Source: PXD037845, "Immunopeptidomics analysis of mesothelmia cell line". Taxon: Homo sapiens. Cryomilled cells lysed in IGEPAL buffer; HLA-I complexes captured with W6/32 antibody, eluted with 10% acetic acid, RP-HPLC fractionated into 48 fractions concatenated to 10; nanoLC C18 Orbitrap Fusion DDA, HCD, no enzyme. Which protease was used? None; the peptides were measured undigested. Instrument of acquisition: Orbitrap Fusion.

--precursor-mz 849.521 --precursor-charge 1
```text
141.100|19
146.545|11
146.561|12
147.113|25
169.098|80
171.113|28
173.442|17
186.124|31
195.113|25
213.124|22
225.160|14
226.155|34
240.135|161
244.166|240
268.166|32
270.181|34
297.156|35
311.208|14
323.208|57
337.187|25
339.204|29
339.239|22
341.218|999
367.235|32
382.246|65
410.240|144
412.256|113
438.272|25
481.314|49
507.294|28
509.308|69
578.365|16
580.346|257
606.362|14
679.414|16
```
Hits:
* GLVPAAPPK (confidence 0.99)
Modifications: none
Theoretical neutral mass: 848.5120 Da
Share of listed intensity explained: 85%
Cleavages seen: 7 of 8
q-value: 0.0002
Assignments: 147.113 = y1; 169.098 = int(PA); 171.113 = b2; 195.113 = int(PP); 226.155 = y2-H2O; 240.135 = int(PAA); 244.166 = y2; 268.166 = int(VPA); 270.181 = b3; 323.208 = y3-H2O; 337.187 = int(PAAP); 339.204 = int(VPAA); 339.239 = a4; 341.218 = y3; 367.235 = b4; 412.256 = y4; 438.272 = b5; 481.314 = a6; 509.308 = b6; 578.365 = a7; 580.346 = y6; 606.362 = b7; 679.414 = y7